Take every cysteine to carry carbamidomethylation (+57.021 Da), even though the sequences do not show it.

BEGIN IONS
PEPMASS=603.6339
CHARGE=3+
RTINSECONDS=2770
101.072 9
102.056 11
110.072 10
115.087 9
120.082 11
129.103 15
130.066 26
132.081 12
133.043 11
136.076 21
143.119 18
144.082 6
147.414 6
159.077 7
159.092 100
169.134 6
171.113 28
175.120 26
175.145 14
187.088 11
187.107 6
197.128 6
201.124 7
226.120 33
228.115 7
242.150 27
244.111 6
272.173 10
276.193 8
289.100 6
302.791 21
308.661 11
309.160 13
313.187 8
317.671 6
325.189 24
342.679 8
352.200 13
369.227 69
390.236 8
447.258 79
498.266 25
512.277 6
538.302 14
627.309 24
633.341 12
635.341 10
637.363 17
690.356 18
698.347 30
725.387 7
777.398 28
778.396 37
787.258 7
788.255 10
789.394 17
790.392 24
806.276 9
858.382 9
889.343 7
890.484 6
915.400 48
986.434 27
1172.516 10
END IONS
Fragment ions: 101.072 -> immonium Q | 102.056 -> immonium E | 133.043 -> immonium C(cam) | 143.119 -> a2 | 159.092 -> immonium W | 171.113 -> b2 | 175.120 -> y1 | 226.120 -> internal-PQ | 242.150 -> b3 | 272.173 -> y2 | 313.187 -> b4 | 325.189 -> internal-PQV | 352.200 -> y3-NH3 | 369.227 -> y3 | 498.266 -> y4 | 538.302 -> b6 | 627.309 -> y5 | 637.363 -> b7 | 698.347 -> y6 | 858.382 -> y7 | 915.400 -> y8 | 986.434 -> y9 | 1172.516 -> y10
Call: VAAAPQVWAGCAEEPPR
ID confidence: almost certain, 99%
Calculated monoisotopic mass: 1807.8676 Da | Mass error: +6.8 ppm | Bonds covered: 14 of 16 | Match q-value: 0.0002 | Measured neutral mass: 1807.880 Da | Order not shown by the fragments: V1-A2, P5-Q6

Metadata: Organisms in this study: Mus musculus and Rattus norvegicus. The proteins were cleaved with trypsin. The experiment used HCD for fragmentation.